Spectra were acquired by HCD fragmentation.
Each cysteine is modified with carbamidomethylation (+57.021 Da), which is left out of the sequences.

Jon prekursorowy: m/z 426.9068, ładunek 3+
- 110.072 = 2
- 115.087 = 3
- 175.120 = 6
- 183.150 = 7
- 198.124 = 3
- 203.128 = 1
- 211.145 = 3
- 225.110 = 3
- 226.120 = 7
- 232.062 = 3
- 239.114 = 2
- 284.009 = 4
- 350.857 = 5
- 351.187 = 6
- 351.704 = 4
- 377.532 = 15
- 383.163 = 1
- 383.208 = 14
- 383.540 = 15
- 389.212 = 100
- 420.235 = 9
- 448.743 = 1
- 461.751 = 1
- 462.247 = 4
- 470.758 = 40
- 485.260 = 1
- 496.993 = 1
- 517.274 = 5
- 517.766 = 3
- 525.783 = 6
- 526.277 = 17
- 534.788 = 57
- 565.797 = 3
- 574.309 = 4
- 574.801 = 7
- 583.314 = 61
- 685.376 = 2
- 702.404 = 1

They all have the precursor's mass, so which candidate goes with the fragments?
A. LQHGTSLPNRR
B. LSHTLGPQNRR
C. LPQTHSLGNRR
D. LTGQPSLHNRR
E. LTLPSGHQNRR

Answer C: LPQTHSLGNRR. b and y ions matched to peaks: 2 for A, 2 for B, 8 for C, 2 for D and 2 for E.

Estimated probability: 99%
What each peak is:
175.120: y1
702.404: y6
351.704: y6 2+
420.235: y7 2+
470.758: y8 2+
534.788: y9 2+
583.314: y10 2+
389.212: y10 3+
211.145: b2
485.260: y4-NH3
685.376: y6-NH3
461.751: y8-H2O 2+
462.247: y8-NH3 2+
525.783: y9-H2O 2+
526.277: y9-NH3 2+
574.309: y10-H2O 2+
574.801: y10-NH3 2+
183.150: a2
198.124: PQ-CO internal
226.120: PQ internal
239.114: TH internal
110.072: H immonium